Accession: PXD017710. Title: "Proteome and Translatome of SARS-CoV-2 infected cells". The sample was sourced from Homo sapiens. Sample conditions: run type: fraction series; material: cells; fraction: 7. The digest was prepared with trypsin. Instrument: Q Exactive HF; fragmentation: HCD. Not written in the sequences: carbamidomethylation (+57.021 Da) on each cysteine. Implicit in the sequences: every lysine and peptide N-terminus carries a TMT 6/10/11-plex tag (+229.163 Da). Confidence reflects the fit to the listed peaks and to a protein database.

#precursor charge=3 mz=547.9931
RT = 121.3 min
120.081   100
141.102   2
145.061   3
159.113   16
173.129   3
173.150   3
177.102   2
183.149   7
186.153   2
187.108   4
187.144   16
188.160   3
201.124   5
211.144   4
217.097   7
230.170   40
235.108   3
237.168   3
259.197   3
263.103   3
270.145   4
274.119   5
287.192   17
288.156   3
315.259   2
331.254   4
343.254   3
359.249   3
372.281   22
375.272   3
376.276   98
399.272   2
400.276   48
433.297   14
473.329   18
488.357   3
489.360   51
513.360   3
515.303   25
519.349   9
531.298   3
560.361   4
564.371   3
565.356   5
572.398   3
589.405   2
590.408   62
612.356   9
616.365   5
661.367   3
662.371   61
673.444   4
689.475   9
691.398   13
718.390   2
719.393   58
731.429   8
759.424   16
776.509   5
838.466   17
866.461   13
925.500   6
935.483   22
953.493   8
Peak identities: 120.08 imm(F); 376.28 y1; 590.41 y3; 662.37 b4; 719.39 b5; 489.36 y2; 400.28 b2; 230.17 whole tag; 935.48 b7-H2O; 372.28 a2; 287.19 b1; 838.47 a6; 159.11 int SV-CO; 866.46 b6; 691.40 a5; 689.48 y4; 519.35 a3; 953.49 b7; 217.10 int FS-H2O; 925.50 a7; 201.12 int VT; 776.51 y5; 270.15 int SVT-H2O; 187.11 int SV; 173.13 int VT-CO; 359.25 y1-NH3; 572.40 y3-H2O; 263.10 int FN[+0.9840]; 259.20 a1; 235.11 int FS; 288.16 int SVT
Match: GIFN[+0.9840]GFSVTLK (confidence 0.98)
Elemental formula: C72[13C]8H126N14[15N]2O20; Theoretical neutral mass: 1640.9543 Da; Mass error: +1.9 ppm; Bond coverage: 9 of 10; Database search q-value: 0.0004; Neutral mass: 1640.957 Da